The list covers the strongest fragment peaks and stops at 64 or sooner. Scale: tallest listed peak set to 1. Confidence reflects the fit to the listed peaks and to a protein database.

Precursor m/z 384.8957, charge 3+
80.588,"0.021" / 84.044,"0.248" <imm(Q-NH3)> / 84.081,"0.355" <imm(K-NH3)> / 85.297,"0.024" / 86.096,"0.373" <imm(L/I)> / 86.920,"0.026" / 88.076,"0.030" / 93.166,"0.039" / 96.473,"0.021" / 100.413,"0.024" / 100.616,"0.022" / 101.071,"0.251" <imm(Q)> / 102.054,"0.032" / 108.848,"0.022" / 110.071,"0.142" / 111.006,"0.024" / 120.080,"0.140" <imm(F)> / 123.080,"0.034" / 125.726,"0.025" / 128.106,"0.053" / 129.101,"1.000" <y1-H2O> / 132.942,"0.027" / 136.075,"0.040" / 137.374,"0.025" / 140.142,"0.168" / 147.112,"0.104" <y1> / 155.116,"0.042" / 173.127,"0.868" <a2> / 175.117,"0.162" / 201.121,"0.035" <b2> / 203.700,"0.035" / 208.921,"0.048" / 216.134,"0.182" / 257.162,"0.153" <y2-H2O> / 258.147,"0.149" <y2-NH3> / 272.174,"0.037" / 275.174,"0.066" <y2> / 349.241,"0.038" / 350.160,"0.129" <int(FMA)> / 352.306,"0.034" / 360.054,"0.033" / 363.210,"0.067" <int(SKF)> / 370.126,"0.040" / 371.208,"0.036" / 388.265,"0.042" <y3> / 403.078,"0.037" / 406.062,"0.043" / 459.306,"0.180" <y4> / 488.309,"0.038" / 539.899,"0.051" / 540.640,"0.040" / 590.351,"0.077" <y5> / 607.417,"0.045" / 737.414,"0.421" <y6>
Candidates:
* TVSKFMAIQK (almost certain, 99%)
Modified residues: none
Elemental formula: C52H89N13O14S
Calculated monoisotopic mass: 1151.6373 Da
Explained intensity: 73%
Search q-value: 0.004
From protein: Queuine tRNA-ribosyltransferase accessory subunit 2 (QTRT2, Q9H974)
Species: Homo sapiens
Neutral mass: 1151.665 Da

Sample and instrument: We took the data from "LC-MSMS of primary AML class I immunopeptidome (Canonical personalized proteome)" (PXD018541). The biological material was derived from Homo sapiens. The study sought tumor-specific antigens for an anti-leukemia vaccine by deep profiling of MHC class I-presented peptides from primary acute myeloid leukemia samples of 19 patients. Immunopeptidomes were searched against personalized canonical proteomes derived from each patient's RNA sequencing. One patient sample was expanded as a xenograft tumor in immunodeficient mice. The sample: material: leukemic blasts; clinical group: acute myeloid leukemia; extract: MHC class I peptides. The experiment did not involve protease digestion of the sample. For these measurements the instrument was Q Exactive HF.